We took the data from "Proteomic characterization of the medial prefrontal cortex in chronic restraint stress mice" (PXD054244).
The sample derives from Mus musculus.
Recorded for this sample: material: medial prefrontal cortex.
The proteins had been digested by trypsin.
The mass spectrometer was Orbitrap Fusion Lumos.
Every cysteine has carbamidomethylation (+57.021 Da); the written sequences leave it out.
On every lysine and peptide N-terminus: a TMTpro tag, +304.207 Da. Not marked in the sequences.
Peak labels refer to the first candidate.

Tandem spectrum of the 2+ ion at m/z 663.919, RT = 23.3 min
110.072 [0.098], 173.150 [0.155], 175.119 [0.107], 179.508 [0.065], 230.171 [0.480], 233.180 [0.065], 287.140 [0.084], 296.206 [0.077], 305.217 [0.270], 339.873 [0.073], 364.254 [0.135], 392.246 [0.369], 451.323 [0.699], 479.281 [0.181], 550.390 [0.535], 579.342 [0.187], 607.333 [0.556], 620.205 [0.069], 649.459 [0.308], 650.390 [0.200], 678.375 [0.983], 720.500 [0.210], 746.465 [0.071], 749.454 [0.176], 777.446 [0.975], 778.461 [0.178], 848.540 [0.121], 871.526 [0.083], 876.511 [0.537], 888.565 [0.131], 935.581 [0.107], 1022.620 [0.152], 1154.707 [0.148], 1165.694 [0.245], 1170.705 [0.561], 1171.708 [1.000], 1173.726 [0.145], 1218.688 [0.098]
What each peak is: y1+ 451.323; y2+ 550.390; y3+ 649.459; y4+ 720.500; y5+ 848.540; y6+ 935.581; b1+ 392.246; b2+ 479.281; b3+ 607.333; b4+ 678.375; b5+ 777.446; b6+ 876.511; a1+ 364.254; a3+ 579.342; a5+ 749.454; tag ion 305.217
Putative IDs:
1. SSQAVVK [0.99]
Formula: C46[13C]14H105N11[15N]4O17
Explained intensity: 60%
Bonds covered: 6 of 6
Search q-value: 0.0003
Measured neutral mass: 1325.823 Da
Residues whose order the peaks leave open: none